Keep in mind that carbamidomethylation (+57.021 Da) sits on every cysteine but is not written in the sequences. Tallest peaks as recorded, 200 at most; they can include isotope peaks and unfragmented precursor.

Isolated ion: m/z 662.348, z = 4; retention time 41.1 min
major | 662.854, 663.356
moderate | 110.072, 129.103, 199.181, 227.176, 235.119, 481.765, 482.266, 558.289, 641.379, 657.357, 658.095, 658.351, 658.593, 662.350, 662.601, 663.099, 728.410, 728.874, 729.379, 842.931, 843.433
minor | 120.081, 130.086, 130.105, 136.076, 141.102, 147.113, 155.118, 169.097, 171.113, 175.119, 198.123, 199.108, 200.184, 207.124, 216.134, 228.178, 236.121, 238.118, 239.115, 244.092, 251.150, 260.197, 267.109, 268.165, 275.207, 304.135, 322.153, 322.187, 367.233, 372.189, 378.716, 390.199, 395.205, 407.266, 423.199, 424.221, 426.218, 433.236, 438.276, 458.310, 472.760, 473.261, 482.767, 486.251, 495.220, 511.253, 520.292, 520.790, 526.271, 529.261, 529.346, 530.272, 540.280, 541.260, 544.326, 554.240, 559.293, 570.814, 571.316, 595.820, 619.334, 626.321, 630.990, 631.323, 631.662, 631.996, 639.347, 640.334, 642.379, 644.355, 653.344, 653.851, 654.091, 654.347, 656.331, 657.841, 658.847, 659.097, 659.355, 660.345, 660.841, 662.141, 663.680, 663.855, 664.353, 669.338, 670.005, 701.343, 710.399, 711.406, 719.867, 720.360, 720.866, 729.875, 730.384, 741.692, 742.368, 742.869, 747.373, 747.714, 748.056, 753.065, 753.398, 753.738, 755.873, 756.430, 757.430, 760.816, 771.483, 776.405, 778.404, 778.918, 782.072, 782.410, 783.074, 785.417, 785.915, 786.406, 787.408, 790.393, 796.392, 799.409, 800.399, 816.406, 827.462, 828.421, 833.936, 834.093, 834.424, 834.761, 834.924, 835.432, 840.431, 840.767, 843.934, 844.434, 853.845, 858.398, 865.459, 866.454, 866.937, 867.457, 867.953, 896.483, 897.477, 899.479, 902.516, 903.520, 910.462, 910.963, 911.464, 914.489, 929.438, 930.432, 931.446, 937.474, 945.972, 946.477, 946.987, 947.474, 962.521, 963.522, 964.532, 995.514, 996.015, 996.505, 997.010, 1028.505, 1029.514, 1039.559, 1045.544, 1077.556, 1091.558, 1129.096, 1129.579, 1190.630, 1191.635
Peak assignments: [(110.072, "immonium H"), (120.081, "immonium F"), (129.103, "y_1-H2O"), (130.086, "y_1-NH3"), (130.105, "y_1-H2O isotope"), (136.076, "immonium Y"), (141.102, "int(PA-CO)"), (147.113, "y_1"), (169.097, "int(PA)"), (171.113, "int(AV)"), (198.123, "b_2-H2O"), (199.108, "b_2-NH3"), (207.124, "int(PH-CO)"), (216.134, "b_2"), (235.119, "int(PH)"), (236.121, "int(PH) isotope"), (239.115, "int(HE-CO)"), (251.150, "int(LH)"), (260.197, "y_2"), (267.109, "int(HE)"), (268.165, "int(PAV)"), (322.153, "int(PHS)"), (367.233, "int(PAVV)"), (372.189, "b_4-H2O"), (378.716, "b_8++"), (390.199, "b_4"), (407.266, "y_3"), (433.236, "y_7++"), (472.760, "y_8-H2O++"), (473.261, "y_8-H2O++ isotope"), (481.765, "y_8++"), (482.266, "y_8++ isotope"), (482.767, "y_8++ 2nd isotope"), (486.251, "b_14+++"), (495.220, "int(HEVQ[Deamidated])"), (530.272, "b_11-H2O++"), (540.280, "b_6-H2O"), (541.260, "b_6-NH3"), (544.326, "y_4"), (558.289, "b_6"), (559.293, "b_6 isotope"), (595.820, "b_12++"), (630.990, "y_16+++"), (631.323, "y_16+++ isotope"), (631.662, "y_16+++ 2nd isotope"), (631.996, "y_16+++ 3rd isotope"), (639.347, "b_7-H2O"), (640.334, "b_18+++"), (641.379, "y_5"), (642.379, "y_5 isotope"), (657.357, "b_7"), (657.841, "prec-H2O++++"), (658.095, "prec-NH3++++"), (658.351, "prec-NH3++++ isotope"), (660.345, "y_11++"), (660.841, "y_11++ isotope"), (662.350, "prec++++"), (662.601, "prec++++ isotope"), (662.854, "prec++++ 2nd isotope"), (663.099, "prec++++ 3rd isotope"), (669.338, "b_19+++"), (710.399, "y_6-H2O"), (711.406, "y_6-H2O isotope"), (719.867, "b_14-H2O++"), (720.360, "b_14-NH3++"), (720.866, "b_14-NH3++ isotope"), (728.410, "y_6"), (728.874, "b_14++"), (729.379, "b_14++ isotope"), (729.875, "b_14++ 2nd isotope"), (747.373, "b_21+++"), (747.714, "b_21+++ isotope"), (753.065, "y_20+++"), (753.398, "y_20+++ isotope"), (753.738, "y_20+++ 2nd isotope"), (756.430, "b_8"), (757.430, "b_8 isotope"), (776.405, "y_13-H2O++"), (778.404, "b_15++"), (782.072, "y_21+++"), (782.410, "y_21+++ isotope"), (785.417, "y_13++"), (785.915, "y_13++ isotope"), (796.392, "b_22+++"), (827.462, "b_9"), (833.936, "b_16-H2O++"), (834.093, "b_23+++"), (834.424, "b_16-NH3++"), (834.924, "b_16-NH3++ isotope"), (835.432, "b_16-NH3++ 2nd isotope"), (842.931, "b_16++"), (843.433, "b_16++ isotope"), (843.934, "b_16++ 2nd isotope"), (844.434, "b_16++ 3rd isotope"), (865.459, "y_7"), (866.937, "y_14++"), (896.483, "b_10-H2O"), (910.462, "y_15++"), (910.963, "y_15++ isotope"), (911.464, "y_15++ 2nd isotope"), (914.489, "b_10"), (937.474, "y_16-NH3++"), (945.972, "y_16++"), (946.477, "y_16++ isotope"), (946.987, "y_16++ 2nd isotope"), (962.521, "y_8"), (963.522, "y_8 isotope"), (964.532, "y_8 2nd isotope"), (995.514, "y_17++"), (996.015, "y_17++ isotope"), (1077.556, "b_11"), (1091.558, "y_9"), (1129.096, "y_20++"), (1190.630, "b_12"), (1191.635, "b_12 isotope")]
ID: KSSSPAVVASYLHEVQ[Deamidated]PHSPHFLK (confidence 99%)
Protein's organism: Homo sapiens
Order not fixed by the main ion series: K1-S2, P5-A6

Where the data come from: The sample was obtained from Homo sapiens. The protease here was trypsin. How were the ions fragmented? By HCD.